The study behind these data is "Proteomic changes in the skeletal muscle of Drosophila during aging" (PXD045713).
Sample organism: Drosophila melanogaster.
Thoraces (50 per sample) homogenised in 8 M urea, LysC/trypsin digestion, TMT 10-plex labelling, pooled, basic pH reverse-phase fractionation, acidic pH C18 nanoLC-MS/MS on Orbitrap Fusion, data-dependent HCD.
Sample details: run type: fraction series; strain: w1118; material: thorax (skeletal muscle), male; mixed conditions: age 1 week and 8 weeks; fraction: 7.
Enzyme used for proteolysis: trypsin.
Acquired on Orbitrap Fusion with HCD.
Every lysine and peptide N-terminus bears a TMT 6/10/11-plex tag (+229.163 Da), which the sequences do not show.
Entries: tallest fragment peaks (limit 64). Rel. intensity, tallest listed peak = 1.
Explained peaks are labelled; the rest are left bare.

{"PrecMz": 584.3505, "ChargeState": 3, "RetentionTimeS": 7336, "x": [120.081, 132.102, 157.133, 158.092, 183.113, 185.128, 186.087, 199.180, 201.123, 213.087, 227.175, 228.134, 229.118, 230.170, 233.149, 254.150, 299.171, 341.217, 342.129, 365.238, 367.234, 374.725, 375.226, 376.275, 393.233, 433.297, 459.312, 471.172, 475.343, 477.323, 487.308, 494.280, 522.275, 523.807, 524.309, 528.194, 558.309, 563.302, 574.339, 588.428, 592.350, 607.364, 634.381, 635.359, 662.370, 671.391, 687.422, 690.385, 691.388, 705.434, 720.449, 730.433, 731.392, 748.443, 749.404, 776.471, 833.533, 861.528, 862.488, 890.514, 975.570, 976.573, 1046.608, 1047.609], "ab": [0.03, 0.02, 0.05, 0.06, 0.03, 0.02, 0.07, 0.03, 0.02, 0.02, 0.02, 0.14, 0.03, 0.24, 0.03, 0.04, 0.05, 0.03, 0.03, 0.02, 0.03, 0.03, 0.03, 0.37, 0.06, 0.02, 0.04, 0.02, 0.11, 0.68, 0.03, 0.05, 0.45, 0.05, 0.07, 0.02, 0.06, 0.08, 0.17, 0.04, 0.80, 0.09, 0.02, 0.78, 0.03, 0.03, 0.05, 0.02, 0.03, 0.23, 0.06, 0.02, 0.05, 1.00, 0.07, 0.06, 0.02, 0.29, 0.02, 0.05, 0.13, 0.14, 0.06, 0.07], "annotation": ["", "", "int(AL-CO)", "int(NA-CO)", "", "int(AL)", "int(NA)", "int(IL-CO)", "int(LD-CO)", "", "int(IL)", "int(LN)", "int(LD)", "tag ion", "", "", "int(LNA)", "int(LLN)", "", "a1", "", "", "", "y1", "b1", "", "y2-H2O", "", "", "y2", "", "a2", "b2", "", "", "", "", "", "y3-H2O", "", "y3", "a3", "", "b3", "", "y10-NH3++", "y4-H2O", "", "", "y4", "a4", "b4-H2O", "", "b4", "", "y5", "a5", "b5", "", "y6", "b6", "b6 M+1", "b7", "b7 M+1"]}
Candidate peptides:
  YEILLNALDTK (secure, 99%)
Share of listed intensity explained: 86%
Backbone bonds with an ion: 10 of 10
Protein match: Cathepsin F (CtsF, Q9VN93)
Position in protein: 105-115
Taxon: Drosophila melanogaster
Measured neutral mass: 1750.030 Da
Residues the ladder does not order: none